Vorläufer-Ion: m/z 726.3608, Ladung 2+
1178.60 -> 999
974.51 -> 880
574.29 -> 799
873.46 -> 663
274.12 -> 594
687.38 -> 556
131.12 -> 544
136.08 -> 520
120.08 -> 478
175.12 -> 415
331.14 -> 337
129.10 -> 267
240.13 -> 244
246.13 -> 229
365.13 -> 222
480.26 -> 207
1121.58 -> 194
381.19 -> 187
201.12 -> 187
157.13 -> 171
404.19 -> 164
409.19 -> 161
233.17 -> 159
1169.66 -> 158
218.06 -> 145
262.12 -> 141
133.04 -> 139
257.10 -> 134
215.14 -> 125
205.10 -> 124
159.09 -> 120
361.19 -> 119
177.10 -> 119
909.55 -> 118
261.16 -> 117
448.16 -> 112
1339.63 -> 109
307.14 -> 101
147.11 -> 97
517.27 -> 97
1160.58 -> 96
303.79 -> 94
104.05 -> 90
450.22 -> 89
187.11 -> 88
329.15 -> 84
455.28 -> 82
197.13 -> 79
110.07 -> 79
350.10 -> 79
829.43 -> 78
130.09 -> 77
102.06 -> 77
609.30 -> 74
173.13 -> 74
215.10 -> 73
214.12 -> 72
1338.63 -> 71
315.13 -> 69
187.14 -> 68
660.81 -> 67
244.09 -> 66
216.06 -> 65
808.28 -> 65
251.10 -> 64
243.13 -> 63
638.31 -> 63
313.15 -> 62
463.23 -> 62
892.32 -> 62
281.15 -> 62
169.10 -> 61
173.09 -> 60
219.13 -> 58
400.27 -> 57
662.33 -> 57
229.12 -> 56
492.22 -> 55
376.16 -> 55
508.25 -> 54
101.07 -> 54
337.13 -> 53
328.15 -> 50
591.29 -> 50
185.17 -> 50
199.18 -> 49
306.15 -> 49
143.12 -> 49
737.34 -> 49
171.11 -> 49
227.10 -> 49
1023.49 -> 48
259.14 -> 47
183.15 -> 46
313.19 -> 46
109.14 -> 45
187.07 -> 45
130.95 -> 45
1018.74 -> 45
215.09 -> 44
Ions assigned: imm(F) (120.08), imm(C(cam)) (133.04), internal-IG-CO (143.12), imm(W) (159.09), internal-IG (171.11), y(1) (175.12), internal-GF-CO (177.10), internal-GF (205.10), internal-C[+57.0215]G (218.06), a(2) (246.13), b(2) (274.12), internal-GFT (306.15), b(3) (331.14), internal-C[+57.0215]GF (365.13), y(3) (404.19), internal-GFTW (492.22), y(4) (517.27), y(5) (574.29), y(11)-H2O(2+) (660.81), y(6) (687.38), y(7) (873.46), y(8) (974.51), y(9) (1121.58), y(10)-H2O (1160.58), y(10) (1178.60), y(11) (1338.63), y(11) 13C (1339.63)
Putative IDs:
1. LC[+57.0215]GFTWIGLNDR	near certain, 99%
Modified residues: carbamidomethylation on C2
Chemical formula: C65H98N18O18S
Share of listed intensity explained: 52%
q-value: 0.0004
Protein match: Uncharacterized protein LOC116303434 isoform X1 (LOC116303434, A0A6P8IP60)
Location: 515-526
Measured neutral mass: 1450.707 Da

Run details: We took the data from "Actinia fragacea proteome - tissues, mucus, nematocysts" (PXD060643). Material from Actinia fragacea was analysed. The sample: extract: SDT buffer protein extract, trypsin digest. Digestion enzyme: trypsin. MS/MS on Q Exactive HF, fragmentation by HCD.